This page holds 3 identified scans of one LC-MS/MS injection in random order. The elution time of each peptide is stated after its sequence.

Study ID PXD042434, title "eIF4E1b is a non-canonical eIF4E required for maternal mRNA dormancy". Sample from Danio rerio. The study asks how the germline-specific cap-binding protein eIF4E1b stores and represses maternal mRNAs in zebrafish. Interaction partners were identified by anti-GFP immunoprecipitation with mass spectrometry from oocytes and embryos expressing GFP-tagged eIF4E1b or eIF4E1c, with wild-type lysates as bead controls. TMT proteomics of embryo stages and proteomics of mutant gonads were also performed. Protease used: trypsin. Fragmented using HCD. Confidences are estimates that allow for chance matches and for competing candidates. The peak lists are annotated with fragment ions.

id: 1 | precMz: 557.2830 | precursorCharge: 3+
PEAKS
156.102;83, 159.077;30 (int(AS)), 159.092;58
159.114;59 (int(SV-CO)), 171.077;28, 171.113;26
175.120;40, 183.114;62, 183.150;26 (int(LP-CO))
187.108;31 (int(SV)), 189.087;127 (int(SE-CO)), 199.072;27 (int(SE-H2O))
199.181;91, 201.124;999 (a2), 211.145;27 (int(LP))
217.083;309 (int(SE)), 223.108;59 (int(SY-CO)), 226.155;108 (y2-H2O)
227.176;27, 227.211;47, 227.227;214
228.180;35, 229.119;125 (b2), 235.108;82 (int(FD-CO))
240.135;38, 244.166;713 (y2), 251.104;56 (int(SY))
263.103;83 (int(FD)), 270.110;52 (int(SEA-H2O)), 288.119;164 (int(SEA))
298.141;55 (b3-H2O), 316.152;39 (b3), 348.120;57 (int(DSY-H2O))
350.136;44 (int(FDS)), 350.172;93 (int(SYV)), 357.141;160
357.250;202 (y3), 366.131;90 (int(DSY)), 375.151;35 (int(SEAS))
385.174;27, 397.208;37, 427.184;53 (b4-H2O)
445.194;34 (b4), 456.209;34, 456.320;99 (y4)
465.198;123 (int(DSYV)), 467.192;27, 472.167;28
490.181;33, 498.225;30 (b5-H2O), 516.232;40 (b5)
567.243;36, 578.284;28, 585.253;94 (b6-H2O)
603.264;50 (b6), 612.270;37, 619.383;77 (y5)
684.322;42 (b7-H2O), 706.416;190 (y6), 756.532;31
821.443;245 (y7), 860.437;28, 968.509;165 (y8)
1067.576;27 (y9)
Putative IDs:
#1 DISEASVFDSYVLPK - 0.99
Retention time: 107.6 min

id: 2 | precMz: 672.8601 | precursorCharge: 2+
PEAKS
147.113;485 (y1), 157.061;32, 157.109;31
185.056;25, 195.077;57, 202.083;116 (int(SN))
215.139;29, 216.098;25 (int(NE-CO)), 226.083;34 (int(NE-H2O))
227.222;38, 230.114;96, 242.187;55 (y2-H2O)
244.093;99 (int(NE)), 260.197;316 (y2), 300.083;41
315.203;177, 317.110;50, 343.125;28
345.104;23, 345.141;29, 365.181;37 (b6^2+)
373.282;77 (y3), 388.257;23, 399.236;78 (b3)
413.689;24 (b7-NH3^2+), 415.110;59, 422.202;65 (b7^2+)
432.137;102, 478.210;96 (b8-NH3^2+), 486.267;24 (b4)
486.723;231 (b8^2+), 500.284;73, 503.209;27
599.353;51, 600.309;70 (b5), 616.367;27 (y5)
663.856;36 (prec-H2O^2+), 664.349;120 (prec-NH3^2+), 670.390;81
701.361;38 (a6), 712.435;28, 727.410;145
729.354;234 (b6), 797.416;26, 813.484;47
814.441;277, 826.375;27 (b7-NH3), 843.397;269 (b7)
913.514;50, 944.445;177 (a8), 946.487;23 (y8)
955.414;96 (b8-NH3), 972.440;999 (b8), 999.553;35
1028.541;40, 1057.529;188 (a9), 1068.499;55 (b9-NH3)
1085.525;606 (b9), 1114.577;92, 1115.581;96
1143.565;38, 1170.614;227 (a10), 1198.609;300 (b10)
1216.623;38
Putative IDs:
#1 RLESNENELLK - 0.99
Retention time: 34.6 min

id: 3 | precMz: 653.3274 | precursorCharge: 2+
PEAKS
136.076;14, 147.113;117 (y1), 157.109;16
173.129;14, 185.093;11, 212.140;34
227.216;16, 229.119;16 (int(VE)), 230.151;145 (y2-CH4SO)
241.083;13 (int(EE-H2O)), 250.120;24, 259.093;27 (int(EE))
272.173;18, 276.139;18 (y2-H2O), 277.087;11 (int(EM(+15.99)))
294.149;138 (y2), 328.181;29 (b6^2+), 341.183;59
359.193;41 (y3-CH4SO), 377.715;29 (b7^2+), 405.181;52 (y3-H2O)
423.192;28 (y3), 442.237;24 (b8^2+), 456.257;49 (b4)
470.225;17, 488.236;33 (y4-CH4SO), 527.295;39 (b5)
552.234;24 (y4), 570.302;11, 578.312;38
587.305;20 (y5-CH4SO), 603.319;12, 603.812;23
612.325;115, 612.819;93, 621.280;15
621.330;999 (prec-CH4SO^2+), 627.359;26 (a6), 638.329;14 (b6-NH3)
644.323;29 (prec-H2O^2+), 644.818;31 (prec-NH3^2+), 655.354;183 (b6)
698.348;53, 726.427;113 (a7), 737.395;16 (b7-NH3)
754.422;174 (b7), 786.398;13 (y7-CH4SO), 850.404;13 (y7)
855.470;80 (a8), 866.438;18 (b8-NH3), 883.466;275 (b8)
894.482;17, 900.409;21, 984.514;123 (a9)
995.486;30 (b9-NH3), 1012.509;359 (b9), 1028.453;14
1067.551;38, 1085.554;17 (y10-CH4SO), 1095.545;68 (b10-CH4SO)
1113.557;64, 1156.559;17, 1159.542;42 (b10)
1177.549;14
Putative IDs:
#1 RGLEAQVEEM(+15.99)K - 0.99
Retention time: 27.3 min